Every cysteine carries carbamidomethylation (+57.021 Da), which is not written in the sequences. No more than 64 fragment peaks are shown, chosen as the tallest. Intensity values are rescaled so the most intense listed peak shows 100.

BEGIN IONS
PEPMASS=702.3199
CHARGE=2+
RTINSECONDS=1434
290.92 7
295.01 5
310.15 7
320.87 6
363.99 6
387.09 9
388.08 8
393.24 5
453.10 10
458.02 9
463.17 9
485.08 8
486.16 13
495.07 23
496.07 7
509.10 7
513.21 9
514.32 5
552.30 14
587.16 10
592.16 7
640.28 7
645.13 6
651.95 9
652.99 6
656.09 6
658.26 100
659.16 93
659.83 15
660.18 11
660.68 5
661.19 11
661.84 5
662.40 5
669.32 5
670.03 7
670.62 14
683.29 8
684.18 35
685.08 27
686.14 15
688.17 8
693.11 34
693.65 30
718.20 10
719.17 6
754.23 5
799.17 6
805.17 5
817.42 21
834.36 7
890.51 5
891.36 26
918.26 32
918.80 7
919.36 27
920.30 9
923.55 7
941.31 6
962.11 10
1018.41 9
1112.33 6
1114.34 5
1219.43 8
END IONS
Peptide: SPSDVTVM(ox)SSSYK (almost certain)
Modifications: oxidation on M8 | Molecular formula: C58H94N14O24S | Calculated monoisotopic mass: 1402.6286 Da | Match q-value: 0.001
Explained peaks: {"y2": 310.15, "b4": 387.09, "b5": 486.16, "b6": 587.16, "prec-H2O++": 693.11, "y6": 718.20, "y7": 817.42, "y8": 918.26, "y10-H2O": 1114.34, "y11": 1219.43}

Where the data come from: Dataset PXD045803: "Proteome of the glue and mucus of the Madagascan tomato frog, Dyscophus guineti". The analysed material came from Dyscophus guineti. Recorded for this sample: time: adult. The proteins had been digested by trypsin. Spectra from Q Exactive. Fragment tolerance: 0.5 m/z.